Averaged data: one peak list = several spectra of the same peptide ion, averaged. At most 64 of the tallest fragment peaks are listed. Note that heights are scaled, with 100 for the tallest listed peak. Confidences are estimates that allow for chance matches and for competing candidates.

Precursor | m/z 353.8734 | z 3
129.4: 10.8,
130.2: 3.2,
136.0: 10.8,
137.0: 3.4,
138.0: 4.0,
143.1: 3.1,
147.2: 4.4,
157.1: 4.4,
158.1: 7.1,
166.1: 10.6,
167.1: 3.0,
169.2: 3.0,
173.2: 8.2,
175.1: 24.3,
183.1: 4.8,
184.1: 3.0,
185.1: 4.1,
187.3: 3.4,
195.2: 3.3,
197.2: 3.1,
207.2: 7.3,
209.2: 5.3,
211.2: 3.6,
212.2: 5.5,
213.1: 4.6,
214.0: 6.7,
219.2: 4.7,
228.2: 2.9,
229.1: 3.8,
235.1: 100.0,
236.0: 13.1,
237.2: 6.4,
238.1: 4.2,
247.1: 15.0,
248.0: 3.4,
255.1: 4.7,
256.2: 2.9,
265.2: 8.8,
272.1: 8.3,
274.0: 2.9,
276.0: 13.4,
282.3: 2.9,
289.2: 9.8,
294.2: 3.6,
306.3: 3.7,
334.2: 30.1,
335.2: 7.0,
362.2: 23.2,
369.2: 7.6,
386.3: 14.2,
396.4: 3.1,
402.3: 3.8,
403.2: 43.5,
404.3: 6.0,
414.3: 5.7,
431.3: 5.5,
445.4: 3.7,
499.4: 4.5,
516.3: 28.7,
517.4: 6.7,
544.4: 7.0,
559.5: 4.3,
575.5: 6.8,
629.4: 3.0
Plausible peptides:
#1 PHVPLLNNR (prob. 99%)
Modifications: none | Elemental formula: C47H78N16O12 | Bond coverage: 7 of 8
Explained peaks: 175.1 is y(1); 289.2 is y(2); 403.2 is y(3); 516.3 is y(4); 629.4 is y(5); 235.1 is b(2); 334.2 is b(3); 431.3 is b(4); 544.4 is b(5); 272.1 is y(2)-NH3; 386.3 is b(7)^2+ or y(3)-NH3; 404.3 is y(3) iso1; 517.4 is y(4) iso1

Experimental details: Material from Zea mays was analysed. The spectra were recorded with HCD fragmentation. Low-resolution MS/MS; allow 0.5 m/z on fragment masses.